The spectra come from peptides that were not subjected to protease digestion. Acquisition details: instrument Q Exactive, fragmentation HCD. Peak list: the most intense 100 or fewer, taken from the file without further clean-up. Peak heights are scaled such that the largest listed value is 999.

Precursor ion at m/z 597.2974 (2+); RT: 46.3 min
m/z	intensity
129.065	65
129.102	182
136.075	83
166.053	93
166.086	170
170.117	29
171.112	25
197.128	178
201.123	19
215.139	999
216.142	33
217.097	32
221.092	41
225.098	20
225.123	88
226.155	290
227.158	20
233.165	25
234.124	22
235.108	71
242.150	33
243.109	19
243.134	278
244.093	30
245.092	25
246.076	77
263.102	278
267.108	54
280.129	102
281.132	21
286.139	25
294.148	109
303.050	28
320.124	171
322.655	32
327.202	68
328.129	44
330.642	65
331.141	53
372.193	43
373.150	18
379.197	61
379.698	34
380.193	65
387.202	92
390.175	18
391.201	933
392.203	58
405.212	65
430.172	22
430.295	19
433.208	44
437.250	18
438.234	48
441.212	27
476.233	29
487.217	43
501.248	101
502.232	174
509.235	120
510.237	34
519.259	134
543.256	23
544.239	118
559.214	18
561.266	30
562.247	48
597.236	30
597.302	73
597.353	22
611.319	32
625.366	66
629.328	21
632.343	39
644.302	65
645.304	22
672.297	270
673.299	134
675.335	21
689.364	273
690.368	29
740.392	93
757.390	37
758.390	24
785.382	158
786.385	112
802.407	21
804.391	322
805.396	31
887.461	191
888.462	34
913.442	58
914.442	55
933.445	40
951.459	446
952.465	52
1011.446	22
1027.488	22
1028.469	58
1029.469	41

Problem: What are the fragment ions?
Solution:
166.053,y1 +M[Oxidation]
294.148,y2 +K
391.201,y3 +P
519.259,y4 +Q
632.343,y5 +I
689.364,y6 +G
804.391,y7 +D
951.459,y8 +F
476.233,y8^2
243.134,b2 +EI
562.247,b5 +FDG
675.335,b6 +I
327.202,y3-64
501.248,y4-18
502.232,y4-17
625.366,y6-64
740.392,y7-64
887.461,y8-64
933.445,y8-18
225.123,b2-18
372.193,b3-18
487.217,b4-18
544.239,b5-18
785.382,b7-18
215.139,a2
171.112,int(GI)
226.155,int(PK)
235.108,int(FD-28)
242.150,int(IQ)
263.102,int(FD)
286.139,int(DGI)
320.124,int(FDG)
433.208,int(IFDG)
216.142,a2 M+1
227.158,int(PK) M+1
392.203,y3 M+1
690.368,y6 M+1
786.385,b7-18 M+1
805.396,y7 M+1
888.462,y8-64 M+1
952.465,y8 M+1

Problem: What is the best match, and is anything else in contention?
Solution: EIFDGIQPKM[Oxidation]
P(correct): 0.99
Also possible: none